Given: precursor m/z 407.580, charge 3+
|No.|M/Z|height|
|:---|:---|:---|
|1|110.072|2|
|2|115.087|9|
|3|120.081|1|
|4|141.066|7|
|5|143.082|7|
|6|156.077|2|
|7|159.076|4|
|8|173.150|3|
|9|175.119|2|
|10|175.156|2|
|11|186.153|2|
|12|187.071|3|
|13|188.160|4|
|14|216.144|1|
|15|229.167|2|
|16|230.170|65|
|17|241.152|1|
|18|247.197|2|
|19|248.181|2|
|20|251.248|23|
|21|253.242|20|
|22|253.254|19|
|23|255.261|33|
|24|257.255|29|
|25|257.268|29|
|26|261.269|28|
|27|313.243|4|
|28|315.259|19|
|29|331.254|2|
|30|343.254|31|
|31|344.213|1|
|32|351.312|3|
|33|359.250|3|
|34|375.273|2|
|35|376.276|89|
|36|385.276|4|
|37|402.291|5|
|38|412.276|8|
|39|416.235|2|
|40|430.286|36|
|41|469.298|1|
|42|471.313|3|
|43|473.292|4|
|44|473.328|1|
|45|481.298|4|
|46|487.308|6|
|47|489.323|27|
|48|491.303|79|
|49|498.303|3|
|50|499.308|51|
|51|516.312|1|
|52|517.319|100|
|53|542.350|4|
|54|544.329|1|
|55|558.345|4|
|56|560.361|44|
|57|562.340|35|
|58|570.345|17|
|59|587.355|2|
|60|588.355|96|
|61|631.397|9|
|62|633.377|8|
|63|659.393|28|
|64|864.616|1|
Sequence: (tmt)-ISSAAADK(tmt) - confident, 99%
Chemical formula: C47[13C]8H95N11[15N]2O17 | Intensity explained: 75% | Protein match: Low-temperature-induced 65 kDa protein (KIW84_012911, A0A9D5BIT4) | Observed mass: 1219.718 Da | Stretches of unproven order: none
Peak identities: 376.276 -> y1, 491.303 -> y2, 562.340 -> y3, 633.377 -> y4, 343.254 -> b1, 430.286 -> b2, 517.319 -> b3, 588.355 -> b4, 659.393 -> b5, 359.250 -> y1-NH3, 473.292 -> y2-H2O, 544.329 -> y3-H2O, 412.276 -> b2-H2O, 499.308 -> b3-H2O, 570.345 -> b4-H2O, 315.259 -> a1, 402.291 -> a2, 489.323 -> a3, 560.361 -> a4, 631.397 -> a5, 115.087 -> internal-AA-CO, 141.066 -> internal-SA-H2O, 143.082 -> internal-AA, 159.076 -> internal-SA, 187.071 -> internal-AD, 230.170 -> cleaved tag

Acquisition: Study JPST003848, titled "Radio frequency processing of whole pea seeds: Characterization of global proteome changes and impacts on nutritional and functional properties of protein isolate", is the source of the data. Sample organism: Lathyrus oleraceus subsp. oleraceus. The sample: material: seed protein isolate. enzyme=trypsin. Instrument = Q Exactive.